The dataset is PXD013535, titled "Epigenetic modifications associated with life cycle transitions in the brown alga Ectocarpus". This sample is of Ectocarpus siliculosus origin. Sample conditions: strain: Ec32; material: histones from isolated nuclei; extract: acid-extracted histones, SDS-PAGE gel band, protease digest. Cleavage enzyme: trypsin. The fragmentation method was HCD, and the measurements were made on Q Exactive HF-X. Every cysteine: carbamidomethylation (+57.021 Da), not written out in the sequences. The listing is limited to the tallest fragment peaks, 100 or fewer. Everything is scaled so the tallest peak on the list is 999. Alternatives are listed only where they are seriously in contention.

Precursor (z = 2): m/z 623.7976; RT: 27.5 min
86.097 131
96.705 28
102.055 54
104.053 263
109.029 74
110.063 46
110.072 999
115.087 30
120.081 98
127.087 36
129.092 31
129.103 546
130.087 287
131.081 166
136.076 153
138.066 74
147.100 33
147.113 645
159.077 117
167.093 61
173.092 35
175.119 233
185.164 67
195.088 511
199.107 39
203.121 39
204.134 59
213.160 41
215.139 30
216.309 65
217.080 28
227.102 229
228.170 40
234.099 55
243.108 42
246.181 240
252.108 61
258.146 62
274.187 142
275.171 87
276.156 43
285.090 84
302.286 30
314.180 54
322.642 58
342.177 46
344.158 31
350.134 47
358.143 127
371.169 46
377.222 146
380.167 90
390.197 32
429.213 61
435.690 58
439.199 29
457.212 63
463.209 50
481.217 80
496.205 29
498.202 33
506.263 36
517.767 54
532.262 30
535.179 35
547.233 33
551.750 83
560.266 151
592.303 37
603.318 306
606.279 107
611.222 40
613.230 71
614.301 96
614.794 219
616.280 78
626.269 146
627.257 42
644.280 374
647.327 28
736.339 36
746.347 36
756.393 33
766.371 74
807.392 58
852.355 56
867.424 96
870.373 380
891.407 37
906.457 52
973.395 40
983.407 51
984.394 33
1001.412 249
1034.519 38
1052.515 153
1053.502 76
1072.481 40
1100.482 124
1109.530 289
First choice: HGGQTYPEMVK 0.99
Formula: C54H83N15O17S; Theoretical neutral mass: 1245.5812 Da; Intensity explained: 69%; Bonds covered: 10 of 10; From protein: Ammonium transporter (Esi_0464_0009, D7G243); Residues: 452-462; Taxon: Ectocarpus siliculosus; Precursor neutral mass: 1245.581 Da
Marked peaks: y1 (147.113), y2 (246.181), y3 (377.222), y4 (506.263), y5 (603.318), y6 (766.371), y7 (867.424), y9 (1052.515), y10 (1109.530), b2 (195.088), b3 (252.108), b4 (380.167), b5 (481.217), b6 (644.280), b6 2+ (322.642), b7 2+ (371.169), b8 (870.373), b8 2+ (435.690), b9 (1001.412), b10 (1100.482), y1-H2O (129.103), y1-NH3 (130.087), y2-H2O (228.170), b3-H2O (234.099), b5-H2O (463.209), b6-H2O (626.269), b6-NH3 (627.257), b8-H2O (852.355), b9-H2O (983.407), b9-NH3 (984.394), a2 (167.093), a6 (616.280), a10 (1072.481), p-H2O 2+ (614.794), PE-CO internal (199.107), PE internal (227.102), GGQ internal (243.108), GGQT internal (344.158), PEM internal (358.143), PEMV internal (457.212), E immonium (102.055), M immonium (104.053), H immonium (110.072), Y immonium (136.076)